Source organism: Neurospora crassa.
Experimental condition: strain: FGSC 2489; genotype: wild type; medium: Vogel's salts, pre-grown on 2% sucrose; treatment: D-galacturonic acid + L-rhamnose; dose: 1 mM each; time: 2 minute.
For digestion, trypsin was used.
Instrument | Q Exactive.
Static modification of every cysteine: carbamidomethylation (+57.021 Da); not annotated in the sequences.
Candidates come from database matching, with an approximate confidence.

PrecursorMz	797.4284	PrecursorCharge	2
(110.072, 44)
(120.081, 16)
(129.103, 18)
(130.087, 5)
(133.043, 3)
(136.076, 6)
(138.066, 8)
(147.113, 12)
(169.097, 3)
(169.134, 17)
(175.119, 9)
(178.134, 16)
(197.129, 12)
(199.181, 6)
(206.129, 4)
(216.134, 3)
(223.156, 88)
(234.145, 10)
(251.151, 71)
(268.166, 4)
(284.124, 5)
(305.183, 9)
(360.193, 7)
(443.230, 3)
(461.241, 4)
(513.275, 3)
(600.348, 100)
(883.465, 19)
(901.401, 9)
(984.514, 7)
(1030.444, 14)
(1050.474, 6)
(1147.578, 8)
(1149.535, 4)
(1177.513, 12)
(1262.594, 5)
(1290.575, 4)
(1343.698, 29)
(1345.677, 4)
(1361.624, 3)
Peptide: HLPVYTPADPAVASR (0.90)
Precursor error: +7.0 ppm
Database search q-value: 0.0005
Taxon: Neurospora crassa
Order taken from the database: H1-L2, P3-V4, P7-D9, P10-S14
Matched peaks:
mz,ion
600.348,y6
223.156,a2
251.151,b2
110.072,imm. H
1343.698,y13
883.465,y9
169.134,internal PV-28
197.129,internal PV
175.119,y1
1147.578,y11
984.514,y10
360.193,internal PVY
136.076,imm. Y
284.124,internal PAD
268.166,internal PAV
461.241,internal PVYT
169.097,internal PA